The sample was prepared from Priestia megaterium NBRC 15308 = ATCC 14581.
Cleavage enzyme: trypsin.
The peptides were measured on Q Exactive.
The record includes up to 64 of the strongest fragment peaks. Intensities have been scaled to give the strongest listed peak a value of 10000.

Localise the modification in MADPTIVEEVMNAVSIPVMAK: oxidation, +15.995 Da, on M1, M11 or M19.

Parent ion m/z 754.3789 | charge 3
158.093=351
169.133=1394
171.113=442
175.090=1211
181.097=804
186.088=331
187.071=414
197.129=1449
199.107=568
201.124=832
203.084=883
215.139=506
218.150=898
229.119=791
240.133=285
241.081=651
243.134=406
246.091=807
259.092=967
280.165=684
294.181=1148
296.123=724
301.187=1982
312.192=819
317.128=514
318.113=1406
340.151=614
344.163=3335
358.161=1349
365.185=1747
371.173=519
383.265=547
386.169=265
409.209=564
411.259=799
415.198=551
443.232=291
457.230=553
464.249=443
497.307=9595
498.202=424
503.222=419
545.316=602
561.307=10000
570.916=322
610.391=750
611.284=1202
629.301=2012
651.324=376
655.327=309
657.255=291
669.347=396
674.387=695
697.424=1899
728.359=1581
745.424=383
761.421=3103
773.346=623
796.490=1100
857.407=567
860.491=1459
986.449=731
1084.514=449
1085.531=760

For y3 at 365.185, y5 at 561.307 and y7 at 761.421, M19 gives a match and placement on M11 gives none. Evidence: y5 at 561.307, b6 at 629.301 and y7 at 761.421. Fits M19. Does not fit M1. The peptide is MADPTIVEEVMNAVSIPVM(ox)AK; the site is M19.

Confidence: near certain
Annotation:
m/z 218.150: y2 +AK
m/z 365.185: y3 +M(ox)
m/z 464.249: y4 +V
m/z 561.307: y5 +P
m/z 674.387: y6 +I
m/z 761.421: y7 +S
m/z 860.491: y8 +V
m/z 203.084: b2 +MA
m/z 318.113: b3 +D
m/z 629.301: b6 +PTI
m/z 728.359: b7 +V
m/z 857.407: b8 +E
m/z 986.449: b9 +E
m/z 1085.531: b10 +V
m/z 201.124: y2-NH3
m/z 301.187: y3-CH4SO
m/z 497.307: y5-CH4SO
m/z 610.391: y6-CH4SO
m/z 697.424: y7-CH4SO
m/z 796.490: y8-CH4SO
m/z 498.202: b5-H2O
m/z 611.284: b6-H2O
m/z 175.090: a2
m/z 158.093: internal-NA-CO
m/z 169.133: internal-PV-CO
m/z 171.113: internal-AV
m/z 181.097: internal-PT-H2O
m/z 186.088: internal-NA
m/z 187.071: internal-AD
m/z 197.129: internal-PV
m/z 199.107: internal-PT
m/z 215.139: internal-TI
m/z 229.119: internal-VE
m/z 241.081: internal-EE-H2O
m/z 246.091: internal-MN
m/z 259.092: internal-EE
m/z 294.181: internal-PTI-H2O
m/z 312.192: internal-PTI
m/z 317.128: internal-MNA
m/z 340.151: internal-VEE-H2O
m/z 344.163: internal-PVM(ox)
m/z 358.161: internal-VEE
m/z 411.259: internal-PTIV
m/z 415.198: internal-PVM(ox)A
m/z 457.230: internal-VEEV
m/z 669.347: internal-PTIVEE